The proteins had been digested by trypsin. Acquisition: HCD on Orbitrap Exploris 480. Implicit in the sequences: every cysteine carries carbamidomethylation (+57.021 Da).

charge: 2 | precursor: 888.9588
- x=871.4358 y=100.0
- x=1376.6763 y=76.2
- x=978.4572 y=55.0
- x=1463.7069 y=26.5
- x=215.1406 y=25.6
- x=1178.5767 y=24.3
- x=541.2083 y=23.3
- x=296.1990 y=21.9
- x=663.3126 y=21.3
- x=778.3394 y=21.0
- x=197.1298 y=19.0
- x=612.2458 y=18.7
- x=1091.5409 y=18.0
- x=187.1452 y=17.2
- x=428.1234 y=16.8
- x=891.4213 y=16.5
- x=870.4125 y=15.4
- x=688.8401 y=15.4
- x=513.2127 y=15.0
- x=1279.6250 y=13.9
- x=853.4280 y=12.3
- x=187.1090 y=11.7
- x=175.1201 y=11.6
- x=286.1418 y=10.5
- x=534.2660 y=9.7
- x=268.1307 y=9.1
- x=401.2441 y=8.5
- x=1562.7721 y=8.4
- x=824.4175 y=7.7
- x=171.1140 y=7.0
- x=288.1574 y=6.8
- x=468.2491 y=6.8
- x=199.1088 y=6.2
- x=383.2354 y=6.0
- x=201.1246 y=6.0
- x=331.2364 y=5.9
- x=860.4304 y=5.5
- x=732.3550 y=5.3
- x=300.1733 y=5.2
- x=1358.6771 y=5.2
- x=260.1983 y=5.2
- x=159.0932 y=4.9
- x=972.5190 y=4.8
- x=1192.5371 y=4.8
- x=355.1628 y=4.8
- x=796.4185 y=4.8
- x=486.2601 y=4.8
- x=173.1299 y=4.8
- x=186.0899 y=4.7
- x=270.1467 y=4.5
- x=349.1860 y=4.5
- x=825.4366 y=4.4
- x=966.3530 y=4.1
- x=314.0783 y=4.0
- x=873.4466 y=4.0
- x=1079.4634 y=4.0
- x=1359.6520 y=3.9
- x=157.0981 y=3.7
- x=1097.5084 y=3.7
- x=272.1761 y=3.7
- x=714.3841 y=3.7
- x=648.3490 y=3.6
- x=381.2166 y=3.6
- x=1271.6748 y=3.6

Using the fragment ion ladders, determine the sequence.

Neutral mass 1775.903 Da (precursor m/z 888.9588, 2+).

The y ions, taken from the C-terminus, build up from water plus a proton (19.018):
y1 175.1201: +156.1023 = R
y3 349.1860: +174.0659 = tentatively S + S
y5 534.2660: +185.0800 = tentatively A + N, or G + Q, order unknown
y6 663.3126: +129.0466 = E
y7 778.3394: +115.0268 = D
y8 891.4213: +113.0819 = L/I
y9 978.4572: +87.0359 = S
y10 1091.5409: +113.0837 = L/I
y11 1178.5767: +87.0358 = S
y12 1279.6250: +101.0483 = T
y13 1376.6763: +97.0513 = P
y14 1463.7069: +87.0306 = S
y15 1562.7721: +99.0652 = V
Last y ion to MH+: 214.14 = tentatively L/I + T, order unknown

b ions in order from the N-terminus, measured from a proton (1.007):
b2 215.1406: +214.1333 = tentatively L/I + T, order unknown
b4 401.2441: +186.1035 = tentatively S + V, order unknown

From these steps alone: (214.1333 Da)VSPTSLSLDE(185.0800 Da)(174.0659 Da)R. Any L could be I.

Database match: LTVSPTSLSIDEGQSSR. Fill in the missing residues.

The gap of 214.1333 is LT, calculated 214.132.
The gap of 185.0800 is GQ, calculated 185.080.
The gap of 174.0659 is SS, calculated 174.064.
Whole peptide: calculated 1775.890 Da, measured 1775.903.

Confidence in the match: almost certain, 99%
Interpreted peaks:
175.1201	y1
349.1860	y3
534.2660	y5
663.3126	y6
778.3394	y7
891.4213	y8
978.4572	y9
1091.5409	y10
1178.5767	y11
1279.6250	y12
1376.6763	y13
688.8401	y13++
1463.7069	y14
732.3550	y14++
1562.7721	y15
215.1406	b2
401.2441	b4
1358.6771	y13-H2O
1359.6520	y13-NH3
197.1298	b2-H2O
296.1990	b3-H2O
383.2354	b4-H2O
187.1452	a2
171.1140	int. PT-CO
173.1299	int. TV-CO
186.0899	int. GQ
187.1090	int. VS
199.1088	int. PT
201.1246	int. TV
268.1307	int. SPT-H2O
270.1467	int. TVS-H2O
286.1418	int. SPT
288.1574	int. TVS
486.2601	int. PTSLS